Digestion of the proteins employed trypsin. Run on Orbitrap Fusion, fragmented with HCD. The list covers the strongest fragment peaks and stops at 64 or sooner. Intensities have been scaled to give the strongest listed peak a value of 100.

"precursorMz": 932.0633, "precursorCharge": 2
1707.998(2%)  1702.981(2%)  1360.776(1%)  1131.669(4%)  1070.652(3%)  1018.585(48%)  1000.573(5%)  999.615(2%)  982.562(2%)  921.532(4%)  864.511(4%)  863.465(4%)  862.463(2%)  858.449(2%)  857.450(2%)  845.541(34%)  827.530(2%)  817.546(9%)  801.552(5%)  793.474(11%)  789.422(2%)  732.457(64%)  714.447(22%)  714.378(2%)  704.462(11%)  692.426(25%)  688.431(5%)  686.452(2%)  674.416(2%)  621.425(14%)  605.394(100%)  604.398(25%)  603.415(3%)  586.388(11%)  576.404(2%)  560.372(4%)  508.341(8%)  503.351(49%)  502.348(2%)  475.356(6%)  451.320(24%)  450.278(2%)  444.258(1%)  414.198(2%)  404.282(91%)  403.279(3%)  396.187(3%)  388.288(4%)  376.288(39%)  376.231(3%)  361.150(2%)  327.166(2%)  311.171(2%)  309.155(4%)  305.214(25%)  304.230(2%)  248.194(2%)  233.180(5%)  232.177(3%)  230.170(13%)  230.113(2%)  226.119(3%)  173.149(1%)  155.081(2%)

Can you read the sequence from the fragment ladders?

Neutral mass 1862.112 Da (precursor m/z 932.0633, 2+).

y ions in order from the C-terminus, measured from water plus a proton (19.018):
y1 451.320: +432.302 = K(+304.21)
y2 508.341: +57.021 = G
y3 605.394: +97.053 = P
y4 692.426: +87.032 = S
y5 793.474: +101.048 = T
y6 864.511: +71.037 = A
y7 921.532: +57.021 = G
y8 1018.585: +97.053 = P
y9 1131.669: +113.084 = L/I
y11 1360.776: +229.107 = perhaps Q + T (order unknown)
Remaining mass between the last y ion and MH+: 502.34 = a mass that would fit V + V, after taking off the terminal +304.21

Take a proton (1.007) as the start and read the b series from the N-terminus:
b1 404.282: +403.275 = V with the terminal +304.21
b2 503.351: +99.069 = V
b3 604.398: +101.047 = T
b4 732.457: +128.059 = Q
b5 845.541: +113.084 = L/I
b7 999.615: +154.074 = perhaps G + P (order unknown)
b8 1070.652: +71.037 = A

Match = (+304.21)-VVTQLPGATSPGK(+304.21), mass (calc.) = 1862.112 Da. Caveat: nothing in these steps tells L from I.

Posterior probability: 99%
What each peak is: y3 at 605.394 | b1 at 404.282 | b4 at 732.457 | b2 at 503.351 | y8 at 1018.585 | a1 at 376.288 | b5 at 845.541 | whole tag at 305.214 | y4 at 692.426 | b3 at 604.398 | y1 at 451.320 | b4-H2O at 714.447 | a4 at 704.462 | y5 at 793.474 | b3-H2O at 586.388 | a5 at 817.546 | y2 at 508.341 | a2 at 475.356 | y8-H2O at 1000.573 | y9 at 1131.669 | y6 at 864.511 | y7 at 921.532 | internal PGA at 226.119 | b8 at 1070.652 | internal PG at 155.081 | internal TQ at 230.113 | internal PGATS at 414.198 | a3 at 576.404 | y4-H2O at 674.416 | internal PGAT at 327.166 | b7 at 999.615 | b5-H2O at 827.530 | y11 at 1360.776